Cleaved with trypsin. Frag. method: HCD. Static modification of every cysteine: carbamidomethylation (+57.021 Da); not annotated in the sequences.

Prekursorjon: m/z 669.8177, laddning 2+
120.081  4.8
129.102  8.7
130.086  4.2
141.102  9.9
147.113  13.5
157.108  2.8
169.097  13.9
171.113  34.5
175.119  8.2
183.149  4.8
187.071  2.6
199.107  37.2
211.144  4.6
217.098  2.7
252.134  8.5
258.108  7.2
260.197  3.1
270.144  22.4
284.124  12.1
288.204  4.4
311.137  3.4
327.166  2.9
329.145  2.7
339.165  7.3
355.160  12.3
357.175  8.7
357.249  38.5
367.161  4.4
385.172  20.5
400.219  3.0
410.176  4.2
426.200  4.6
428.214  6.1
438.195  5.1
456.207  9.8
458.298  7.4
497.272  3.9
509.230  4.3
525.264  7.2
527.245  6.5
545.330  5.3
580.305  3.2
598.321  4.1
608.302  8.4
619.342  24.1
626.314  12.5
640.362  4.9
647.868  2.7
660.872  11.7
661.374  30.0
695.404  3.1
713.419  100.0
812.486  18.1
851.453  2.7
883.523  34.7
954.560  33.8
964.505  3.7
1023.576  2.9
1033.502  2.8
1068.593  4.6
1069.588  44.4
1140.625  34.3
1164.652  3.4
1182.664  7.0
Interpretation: FSANSDINSDIR
Confidence: high, 90%
PTMs: none
Elemental formula: C55H87N17O22
Calculated monoisotopic mass: 1337.6212 Da
Precursor mass error: -0.2 ppm
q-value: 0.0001
Precursor neutral mass: 1337.621 Da
Fragment matches: 120.081 -> imm F; 157.108 -> y1-H2O+; 175.119 -> y1+; 217.098 -> b2-H2O+; 288.204 -> y2+; 1033.502 -> y9+